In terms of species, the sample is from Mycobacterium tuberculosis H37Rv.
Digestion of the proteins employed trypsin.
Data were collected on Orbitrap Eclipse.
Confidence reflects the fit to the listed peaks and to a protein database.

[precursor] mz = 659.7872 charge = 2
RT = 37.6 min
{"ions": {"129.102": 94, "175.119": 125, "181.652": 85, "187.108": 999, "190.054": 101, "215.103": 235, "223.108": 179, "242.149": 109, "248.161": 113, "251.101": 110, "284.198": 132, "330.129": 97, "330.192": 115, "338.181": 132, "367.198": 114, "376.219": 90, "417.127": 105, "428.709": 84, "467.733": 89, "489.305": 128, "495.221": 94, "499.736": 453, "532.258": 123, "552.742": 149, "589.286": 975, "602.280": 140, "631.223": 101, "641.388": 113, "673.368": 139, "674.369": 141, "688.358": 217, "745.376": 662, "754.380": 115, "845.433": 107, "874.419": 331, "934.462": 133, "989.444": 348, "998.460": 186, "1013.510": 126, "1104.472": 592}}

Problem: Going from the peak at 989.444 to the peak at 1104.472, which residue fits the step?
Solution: Peak-to-peak difference 115.028; matches aspartate (D), residue mass 115.027.

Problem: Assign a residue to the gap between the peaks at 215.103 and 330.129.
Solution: The step is 115.026; aspartate (D) has residue mass 115.027 and matches it.

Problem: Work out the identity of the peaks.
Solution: y2 = 338.18 | y4 = 532.26 | y5 = 589.29 | y6 = 688.36 | y7 = 745.38 | y8 = 874.42 | y9 = 989.44 | y9^2+ = 495.22 | y10 = 1104.47 | y10^2+ = 552.74 | y11^2+ = 602.28 | b2 = 215.10 | b3 = 330.13 | b6 = 631.22 | y8-18^2+ = 428.71 | a2 = 187.11 | internal DDEG = 417.13

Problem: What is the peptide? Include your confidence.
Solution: DVDDEGVGGHRY
Est. probability: 99%
Runners-up: none close

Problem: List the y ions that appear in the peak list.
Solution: y2, y4, y5, y6, y7, y8, y9, y10 and y11.

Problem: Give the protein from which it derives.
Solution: Uncharacterized protein Rv0250c (Rv0250c, O53672), residues 86 to 97.

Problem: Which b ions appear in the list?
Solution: b2, b3 and b6.